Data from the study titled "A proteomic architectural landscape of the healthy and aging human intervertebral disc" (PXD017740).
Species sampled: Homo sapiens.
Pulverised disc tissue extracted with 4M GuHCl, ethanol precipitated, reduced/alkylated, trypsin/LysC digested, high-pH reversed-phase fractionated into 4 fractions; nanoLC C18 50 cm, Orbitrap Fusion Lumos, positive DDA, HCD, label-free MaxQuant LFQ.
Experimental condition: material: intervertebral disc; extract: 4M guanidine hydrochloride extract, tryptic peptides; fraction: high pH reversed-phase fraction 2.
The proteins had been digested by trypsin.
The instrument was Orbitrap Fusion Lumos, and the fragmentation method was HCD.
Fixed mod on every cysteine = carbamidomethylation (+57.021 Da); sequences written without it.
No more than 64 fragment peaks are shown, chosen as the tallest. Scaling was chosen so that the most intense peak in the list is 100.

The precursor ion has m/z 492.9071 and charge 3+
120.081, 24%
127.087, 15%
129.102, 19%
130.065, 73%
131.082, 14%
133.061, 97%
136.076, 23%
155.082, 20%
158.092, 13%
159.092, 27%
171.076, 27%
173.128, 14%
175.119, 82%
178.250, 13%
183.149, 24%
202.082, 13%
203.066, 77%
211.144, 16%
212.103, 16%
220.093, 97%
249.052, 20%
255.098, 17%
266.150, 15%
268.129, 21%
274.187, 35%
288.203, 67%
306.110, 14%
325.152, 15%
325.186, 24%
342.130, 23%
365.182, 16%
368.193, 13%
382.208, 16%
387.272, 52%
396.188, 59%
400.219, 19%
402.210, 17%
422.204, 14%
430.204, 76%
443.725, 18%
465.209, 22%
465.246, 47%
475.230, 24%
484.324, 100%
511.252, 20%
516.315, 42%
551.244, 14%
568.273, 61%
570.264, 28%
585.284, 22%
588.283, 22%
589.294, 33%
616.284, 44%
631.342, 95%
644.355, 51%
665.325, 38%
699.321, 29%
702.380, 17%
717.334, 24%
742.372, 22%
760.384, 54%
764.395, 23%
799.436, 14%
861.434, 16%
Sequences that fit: {"RSGEWTEDEVLR": 0.99}
Formula: C62H97N19O23
Monoisotopic mass: 1475.7005 Da
Share of listed intensity explained: 31%
Cleavages seen: 8 of 11
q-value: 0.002
Source protein: Calcyphosin (CAPS, Q13938)
Location: 217-228
Neutral mass: 1475.699 Da
Peptide ends: one end was not made by the enzyme
Ions assigned:
120.081, 24% ?
127.087, 15% ?
129.102, 19% ?
130.065, 73% ?
131.082, 14% ?
133.061, 97% ?
136.076, 23% ?
155.082, 20% ?
158.092, 13% y1-17
159.092, 27% imm. W
171.076, 27% ?
173.128, 14% ?
175.119, 82% y1
178.250, 13% ?
183.149, 24% ?
202.082, 13% ?
203.066, 77% ?
211.144, 16% ?
212.103, 16% ?
220.093, 97% ?
249.052, 20% ?
255.098, 17% ?
266.150, 15% ?
268.129, 21% ?
274.187, 35% ?
288.203, 67% y2
306.110, 14% ?
325.152, 15% ?
325.186, 24% ?
342.130, 23% ?
365.182, 16% ?
368.193, 13% ?
382.208, 16% ?
387.272, 52% y3
396.188, 59% ?
400.219, 19% ?
402.210, 17% a4
422.204, 14% ?
430.204, 76% b4
443.725, 18% ?
465.209, 22% ?
465.246, 47% ?
475.230, 24% ?
484.324, 100% ?
511.252, 20% ?
516.315, 42% y4
551.244, 14% ?
568.273, 61% ?
570.264, 28% ?
585.284, 22% ?
588.283, 22% ?
589.294, 33% ?
616.284, 44% b5
631.342, 95% y5
644.355, 51% ?
665.325, 38% ?
699.321, 29% b6-18
702.380, 17% ?
717.334, 24% b6
742.372, 22% y6-18
760.384, 54% y6
764.395, 23% ?
799.436, 14% ?
861.434, 16% y7